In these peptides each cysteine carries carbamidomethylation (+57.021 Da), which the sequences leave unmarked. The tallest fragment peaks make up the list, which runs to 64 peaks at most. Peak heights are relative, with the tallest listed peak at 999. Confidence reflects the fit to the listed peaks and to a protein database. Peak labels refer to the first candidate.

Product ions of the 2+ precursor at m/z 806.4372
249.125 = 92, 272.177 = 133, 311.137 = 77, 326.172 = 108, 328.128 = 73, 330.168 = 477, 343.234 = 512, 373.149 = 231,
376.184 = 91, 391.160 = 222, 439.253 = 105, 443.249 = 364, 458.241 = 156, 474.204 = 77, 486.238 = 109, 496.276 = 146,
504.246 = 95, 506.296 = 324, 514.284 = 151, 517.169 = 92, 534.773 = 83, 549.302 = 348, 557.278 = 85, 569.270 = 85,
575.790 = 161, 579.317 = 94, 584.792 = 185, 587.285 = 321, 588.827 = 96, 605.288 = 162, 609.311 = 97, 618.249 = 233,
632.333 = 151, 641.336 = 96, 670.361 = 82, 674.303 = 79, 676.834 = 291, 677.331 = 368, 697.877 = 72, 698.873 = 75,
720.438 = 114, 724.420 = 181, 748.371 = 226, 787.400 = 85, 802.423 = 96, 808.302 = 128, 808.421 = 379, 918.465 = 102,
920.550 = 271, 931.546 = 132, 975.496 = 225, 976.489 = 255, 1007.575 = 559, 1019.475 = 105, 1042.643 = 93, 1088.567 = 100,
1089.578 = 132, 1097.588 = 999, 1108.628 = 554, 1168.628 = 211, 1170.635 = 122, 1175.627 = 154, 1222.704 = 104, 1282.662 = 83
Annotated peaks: 343.234 y3 +PVK, 506.296 y4 +Y, 720.438 y6 +TL, 920.550 y8 +LS, 1007.575 y9 +S, 1108.628 y10 +T, 391.160 b3 +EFN, 504.246 b4 +L, 605.288 b5 +T, 373.149 b3-H2O, 486.238 b4-H2O, 587.285 b5-H2O, 674.303 b6-H2O, 787.400 b7-H2O, 1088.567 b10-H2O, 249.125 a2, 1089.578 b10-H2O iso1
Interpretation: EFNLTSLSTLYPVK
Posterior probability: 0.99
Precursor error: +2.6 ppm
Explained intensity: 32%
Backbone bonds with an ion: 7 of 13
Neutral mass: 1610.860 Da
Residues whose order the peaks leave open: E1-N3, L7-S8, T9-L10, P12-K14

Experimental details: Taxon: Adineta vaga. Conditions of this sample: material: whole animal soluble protein extract. Digest: trypsin. Source instrument: timsTOF Pro.